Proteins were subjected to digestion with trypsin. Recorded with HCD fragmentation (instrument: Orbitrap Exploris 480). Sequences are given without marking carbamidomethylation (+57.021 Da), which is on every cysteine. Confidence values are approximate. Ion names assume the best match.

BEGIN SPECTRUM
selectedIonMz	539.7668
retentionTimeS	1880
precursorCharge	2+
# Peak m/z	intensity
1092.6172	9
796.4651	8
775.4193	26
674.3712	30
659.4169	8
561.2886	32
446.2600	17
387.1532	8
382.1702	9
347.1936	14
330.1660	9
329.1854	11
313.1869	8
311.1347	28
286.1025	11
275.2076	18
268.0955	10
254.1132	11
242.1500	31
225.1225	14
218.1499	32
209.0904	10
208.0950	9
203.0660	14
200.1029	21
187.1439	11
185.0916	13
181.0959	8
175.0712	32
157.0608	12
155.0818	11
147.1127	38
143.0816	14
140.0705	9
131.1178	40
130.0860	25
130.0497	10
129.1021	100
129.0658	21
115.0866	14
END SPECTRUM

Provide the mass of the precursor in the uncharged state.
Taking the proton mass 1.00728 off the m/z and then multiplying by 2 gives 1077.519 Da.

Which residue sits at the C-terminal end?
That is lysine (K).

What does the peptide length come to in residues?
Its length is 10 residues.

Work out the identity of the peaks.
{"129.1021": "y1-H2O", "130.0860": "y1-NH3", "147.1127": "y1", "175.0712": "a2", "203.0660": "b2", "218.1499": "y2", "286.1025": "b3-H2O", "329.1854": "y3-H2O", "330.1660": "y3-NH3", "347.1936": "y3", "387.1532": "b4-H2O", "446.2600": "y4", "561.2886": "y5", "674.3712": "y6", "775.4193": "y7"}

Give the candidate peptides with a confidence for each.
1) DSTTIDVEAK (99%)